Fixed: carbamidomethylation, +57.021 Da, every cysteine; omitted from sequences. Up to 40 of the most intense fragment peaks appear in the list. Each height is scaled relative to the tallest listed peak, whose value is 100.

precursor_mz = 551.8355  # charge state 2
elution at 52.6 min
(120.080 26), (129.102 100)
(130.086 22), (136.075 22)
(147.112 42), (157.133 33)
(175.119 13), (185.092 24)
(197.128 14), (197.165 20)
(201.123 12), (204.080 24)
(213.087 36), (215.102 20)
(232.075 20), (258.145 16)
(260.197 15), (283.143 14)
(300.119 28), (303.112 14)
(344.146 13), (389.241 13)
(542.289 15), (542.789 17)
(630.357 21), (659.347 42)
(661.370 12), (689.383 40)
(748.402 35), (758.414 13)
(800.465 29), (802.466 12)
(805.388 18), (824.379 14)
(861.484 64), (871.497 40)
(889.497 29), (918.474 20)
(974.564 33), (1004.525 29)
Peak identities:
- 147.11: y1
- 661.37: y5
- 748.40: y6
- 861.48: y7
- 974.56: y8
- 129.10: y1-H2O
- 130.09: y1-NH3
- 258.15: y2-NH3
Best hit: KLLSLCLQK, probability 99%
Monoisotopic mass: 1101.6580 Da
Bonds covered: 5 of 8
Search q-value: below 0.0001
Source protein: STE20/SPS1-related proline-alanine-rich protein kinase (STK39, Q9UEW8)
Residues: 312-320
Precursor neutral mass: 1101.656 Da
Stretches of unproven order: L5-Q8

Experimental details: Organism: Homo sapiens. Protein digestion was performed with trypsin. Instrument of acquisition: Orbitrap Fusion Lumos.